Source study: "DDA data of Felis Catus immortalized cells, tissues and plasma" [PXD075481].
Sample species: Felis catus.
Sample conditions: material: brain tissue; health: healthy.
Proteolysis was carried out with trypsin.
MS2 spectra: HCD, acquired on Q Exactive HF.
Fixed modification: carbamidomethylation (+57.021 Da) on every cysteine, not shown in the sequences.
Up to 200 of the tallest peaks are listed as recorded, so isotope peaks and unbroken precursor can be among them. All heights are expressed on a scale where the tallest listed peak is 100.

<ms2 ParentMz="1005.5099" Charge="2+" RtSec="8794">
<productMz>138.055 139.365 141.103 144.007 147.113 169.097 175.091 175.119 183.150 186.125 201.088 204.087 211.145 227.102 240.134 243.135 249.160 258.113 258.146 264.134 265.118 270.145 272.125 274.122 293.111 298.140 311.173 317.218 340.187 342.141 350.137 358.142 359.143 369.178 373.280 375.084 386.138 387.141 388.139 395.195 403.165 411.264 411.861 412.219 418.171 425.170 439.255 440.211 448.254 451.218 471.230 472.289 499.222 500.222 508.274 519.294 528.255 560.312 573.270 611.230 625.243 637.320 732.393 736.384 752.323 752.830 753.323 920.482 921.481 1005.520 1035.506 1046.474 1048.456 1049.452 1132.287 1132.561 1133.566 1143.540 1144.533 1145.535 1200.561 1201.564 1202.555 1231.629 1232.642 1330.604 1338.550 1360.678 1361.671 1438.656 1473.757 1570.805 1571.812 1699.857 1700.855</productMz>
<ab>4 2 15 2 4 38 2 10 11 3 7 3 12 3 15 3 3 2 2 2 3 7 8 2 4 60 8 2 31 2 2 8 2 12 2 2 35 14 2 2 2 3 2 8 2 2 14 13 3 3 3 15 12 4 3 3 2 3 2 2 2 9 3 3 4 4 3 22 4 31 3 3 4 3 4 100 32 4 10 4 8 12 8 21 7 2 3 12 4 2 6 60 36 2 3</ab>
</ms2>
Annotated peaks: 175.119 -> y1 | 560.312 -> y6 | 732.393 -> y8 | 920.482 -> y10 | 1035.506 -> y11 | 1132.561 -> y12 | 1231.629 -> y13 | 1360.678 -> y14 | 1473.757 -> y15 | 1570.805 -> y16 | 1699.857 -> y17 | 240.134 -> b3 | 311.173 -> b4 | 440.211 -> b5 | 412.219 -> a5 | 298.140 -> int PAE | 340.187 -> int EPL | 369.178 -> int APAE | 395.195 -> int PAEP | 439.255 -> int PLEV | 508.274 -> int PAEPL | 637.320 -> int PAEPLE | 921.481 -> y10 13C | 1133.566 -> y12 13C | 1232.642 -> y13 13C | 1361.671 -> y14 13C | 1571.812 -> y16 13C | 1700.855 -> y17 13C
What it could be:
1. AAPAEPLEVPDSTATGGLASR [98%]
PTMs: none; Theoretical neutral mass: 2009.0065 Da; Bonds covered: 12 of 20; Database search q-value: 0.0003; Protein: Triokinase/FMN cyclase (TKFC, A0ABI8AB51); Protein positions: 352-372; Organism: Felis catus; Observed mass: 2009.005 Da